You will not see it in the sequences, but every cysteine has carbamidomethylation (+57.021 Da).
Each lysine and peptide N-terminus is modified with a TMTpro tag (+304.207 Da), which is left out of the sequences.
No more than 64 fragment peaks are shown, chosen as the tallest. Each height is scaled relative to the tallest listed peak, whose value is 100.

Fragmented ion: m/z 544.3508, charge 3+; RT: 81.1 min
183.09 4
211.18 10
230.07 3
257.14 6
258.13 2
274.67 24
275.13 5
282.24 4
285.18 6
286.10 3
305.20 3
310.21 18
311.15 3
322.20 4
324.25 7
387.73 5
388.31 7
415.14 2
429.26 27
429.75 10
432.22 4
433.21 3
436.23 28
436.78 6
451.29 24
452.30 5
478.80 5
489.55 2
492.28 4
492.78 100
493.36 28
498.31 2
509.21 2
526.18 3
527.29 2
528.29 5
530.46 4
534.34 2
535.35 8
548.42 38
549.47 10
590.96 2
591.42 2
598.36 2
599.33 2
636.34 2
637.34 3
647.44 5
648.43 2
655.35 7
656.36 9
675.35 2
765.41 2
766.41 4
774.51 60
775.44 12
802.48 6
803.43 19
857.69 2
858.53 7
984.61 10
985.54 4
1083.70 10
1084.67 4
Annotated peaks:
m/z 451.29: y1 +K
m/z 548.42: y2 +P
m/z 274.67: y2(2+)
m/z 647.44: y3 +V
m/z 324.25: y3(2+)
m/z 857.69: y5 +PI
m/z 429.75: y5(2+)
m/z 478.80: y6(2+) +V
m/z 675.35: b4
m/z 774.51: b5 +V
m/z 387.73: b5(2+)
m/z 436.23: b6(2+) +P
m/z 984.61: b7 +I
m/z 492.78: b7(2+)
m/z 1083.70: b8 +V
m/z 590.96: b9(2+) +P
m/z 530.46: y2-H2O
m/z 452.30: y1+i
m/z 549.47: y2+i
m/z 648.43: y3+i
m/z 775.44: b5+i
m/z 985.54: b7+i
m/z 1084.67: b8+i
Sequence: AALDVPIVPK (very high)
Modifications: only the fixed ones | Formula: C64[13C]14H133N13[15N]4O19 | Calculated mass: 1630.0315 Da | Mass error: -0.6 ppm | Explained intensity: 61% | Bonds covered: 6 of 9 | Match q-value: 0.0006 | Source protein: Oligopeptide ABC transporter, periplasmic oligopeptide-binding protein OppA (KY5_5861c, A0A291QGP2) | Cleavage: one end was not made by the enzyme

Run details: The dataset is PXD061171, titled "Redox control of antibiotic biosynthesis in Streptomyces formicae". The sample material stems from Streptomyces formicae. The peptides result from digestion with trypsin. For these measurements the instrument was Orbitrap Eclipse and fragmentation was done by CID. Fragment tolerance: 0.5 m/z.